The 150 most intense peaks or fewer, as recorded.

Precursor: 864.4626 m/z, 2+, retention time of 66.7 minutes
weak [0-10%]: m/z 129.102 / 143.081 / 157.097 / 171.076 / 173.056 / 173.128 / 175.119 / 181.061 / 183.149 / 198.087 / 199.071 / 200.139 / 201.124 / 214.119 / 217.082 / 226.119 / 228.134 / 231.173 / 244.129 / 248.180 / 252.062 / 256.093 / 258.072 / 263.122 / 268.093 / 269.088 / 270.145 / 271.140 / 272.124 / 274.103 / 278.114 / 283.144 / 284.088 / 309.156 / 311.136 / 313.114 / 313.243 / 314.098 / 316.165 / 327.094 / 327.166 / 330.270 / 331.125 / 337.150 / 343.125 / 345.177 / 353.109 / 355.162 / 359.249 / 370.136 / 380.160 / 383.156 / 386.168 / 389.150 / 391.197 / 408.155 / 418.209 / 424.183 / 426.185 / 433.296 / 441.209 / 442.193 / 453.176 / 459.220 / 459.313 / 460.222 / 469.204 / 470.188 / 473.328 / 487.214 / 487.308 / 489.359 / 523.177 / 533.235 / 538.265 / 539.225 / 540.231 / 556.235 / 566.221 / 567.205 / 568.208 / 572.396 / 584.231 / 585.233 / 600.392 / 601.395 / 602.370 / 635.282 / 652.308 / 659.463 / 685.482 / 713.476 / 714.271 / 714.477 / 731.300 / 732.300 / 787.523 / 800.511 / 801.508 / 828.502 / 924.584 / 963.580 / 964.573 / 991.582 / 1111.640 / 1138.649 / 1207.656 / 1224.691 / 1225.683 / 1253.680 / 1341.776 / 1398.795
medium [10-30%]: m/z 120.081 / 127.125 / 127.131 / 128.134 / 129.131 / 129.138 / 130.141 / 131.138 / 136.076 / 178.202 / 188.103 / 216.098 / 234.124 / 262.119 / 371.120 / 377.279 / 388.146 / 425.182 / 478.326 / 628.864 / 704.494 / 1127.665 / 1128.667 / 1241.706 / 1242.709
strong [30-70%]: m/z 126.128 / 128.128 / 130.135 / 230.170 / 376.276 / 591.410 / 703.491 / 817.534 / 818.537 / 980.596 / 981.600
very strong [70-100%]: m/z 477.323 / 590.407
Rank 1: NTDGVNFYNILTK[+229.1629]
ID confidence: 0.99
Modified residues: a TMT 6/10/11-plex tag on K13; Calculated mass: 1726.9093 Da; Bonds covered: 11 of 12; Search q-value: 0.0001; Source protein: Retinoid-inducible serine carboxypeptidase (Scpep1, Q920A5); Residues: 263-275; Taxon: Mus musculus; Measured neutral mass: 1726.911 Da
Ion assignments: 120.081 -> imm(F) | 126.128 -> reporter | 127.125 -> reporter | 127.131 -> reporter | 128.128 -> reporter | 128.134 -> reporter | 129.102 -> internal GV-CO | 129.131 -> reporter | 129.138 -> reporter | 130.135 -> reporter | 130.141 -> reporter | 131.138 -> reporter | 136.076 -> imm(Y) | 157.097 -> internal GV | 173.056 -> internal DG | 188.103 -> a2 | 198.087 -> b2-H2O | 199.071 -> b2-NH3 | 200.139 -> internal NI-CO | 214.119 -> internal VN | 216.098 -> b2 | 217.082 -> internal TD | 228.134 -> internal NI | 230.170 -> cleaved tag | 231.173 -> cleaved tag 13C | 234.124 -> internal NF-CO | 256.093 -> internal TDG-H2O | 262.119 -> internal NF | 263.122 -> internal NF 13C | 271.140 -> internal GVN | 272.124 -> internal DGV | 274.103 -> internal TDG | 278.114 -> internal YN | 283.144 -> internal FY-CO | 311.136 -> internal FY | 313.114 -> b3-H2O | 314.098 -> b3-NH3 | 331.125 -> b3 | 359.249 -> y1-NH3 | 370.136 -> b4-H2O | 371.120 -> b4-NH3 | 376.276 -> y1 | 377.279 -> y1 13C | 386.168 -> internal DGVN | 388.146 -> b4 | 389.150 -> b4 13C | 391.197 -> internal YNI | 418.209 -> internal GVNF | 425.182 -> internal NFY | 426.185 -> internal NFY 13C | 459.220 -> a5 | 459.313 -> y2-H2O | 460.222 -> a5 13C | 469.204 -> b5-H2O | 470.188 -> b5-NH3 | 477.323 -> y2 | 478.326 -> y2 13C | 487.214 -> b5 | 538.265 -> internal FYNI | 539.225 -> internal NFYN | 540.231 -> internal NFYN 13C | 572.396 -> y3-H2O | 584.231 -> b6-NH3 | 585.233 -> b6-NH3 13C | 590.407 -> y3 | 591.410 -> y3 13C | 685.482 -> y4-H2O | 703.491 -> y4 | 704.494 -> y4 13C | 731.300 -> b7-NH3 | 732.300 -> b7-NH3 13C | 800.511 -> y5-NH3 | 817.534 -> y5 | 818.537 -> y5 13C | 963.580 -> y6-NH3 | 980.596 -> y6 | 981.600 -> y6 13C | 1127.665 -> y7 | 1224.691 -> y8-NH3 | 1241.706 -> y8

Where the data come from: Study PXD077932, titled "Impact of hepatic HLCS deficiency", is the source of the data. Sampled organism(s): Mus musculus. Sample details: run type: fraction series; material: liver; genotype: Hlcs floxed; time: 24 h fasted; tmt mix: eGFP-injected control and iCre-injected Hlcs liver knockout; fraction: 6. Cleavage enzyme: trypsin. Instrument = Orbitrap Fusion Lumos; fragmentation = HCD.